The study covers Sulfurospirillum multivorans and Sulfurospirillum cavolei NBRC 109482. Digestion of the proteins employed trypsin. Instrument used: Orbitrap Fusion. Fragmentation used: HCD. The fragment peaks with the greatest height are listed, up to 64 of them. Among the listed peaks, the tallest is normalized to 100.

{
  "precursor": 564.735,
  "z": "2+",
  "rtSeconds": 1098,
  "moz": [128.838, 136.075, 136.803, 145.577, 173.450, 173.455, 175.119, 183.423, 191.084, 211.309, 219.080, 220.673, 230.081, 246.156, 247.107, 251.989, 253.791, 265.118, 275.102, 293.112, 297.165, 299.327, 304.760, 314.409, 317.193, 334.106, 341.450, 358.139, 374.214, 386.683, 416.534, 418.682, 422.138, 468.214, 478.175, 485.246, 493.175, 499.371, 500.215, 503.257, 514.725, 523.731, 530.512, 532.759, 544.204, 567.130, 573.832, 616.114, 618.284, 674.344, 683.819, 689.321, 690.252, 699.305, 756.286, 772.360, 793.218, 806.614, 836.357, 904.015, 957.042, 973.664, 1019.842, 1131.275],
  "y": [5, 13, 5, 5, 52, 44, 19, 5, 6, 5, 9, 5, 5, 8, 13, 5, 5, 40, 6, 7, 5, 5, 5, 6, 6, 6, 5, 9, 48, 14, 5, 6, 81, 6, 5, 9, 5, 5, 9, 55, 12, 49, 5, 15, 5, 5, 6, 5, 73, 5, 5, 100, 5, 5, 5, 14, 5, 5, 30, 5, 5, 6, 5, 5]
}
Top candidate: EYM(+15.99)ADEGAAR
Match probability: 0.99
Mods: oxidation on M3
Formula: C45H69N13O19S
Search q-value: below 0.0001
Matched peaks: 175.119: y1, 246.156: y2, 317.193: y3, 374.214: y4, 503.257: y5, 618.284: y6, 689.321: y7, 836.357: y8, 418.682: y8++, 500.215: y9++, 293.112: b2, 485.246: y5-H2O, 772.360: y8-CH4SO, 386.683: y8-CH4SO++, 468.214: y9-CH4SO++, 275.102: b2-H2O, 422.138: b3-H2O, 493.175: b4-H2O, 265.118: a2, 191.084: int. M(+15.99)A-CO, 219.080: int. M(+15.99)A, 334.106: int. M(+15.99)AD, 136.075: immonium Y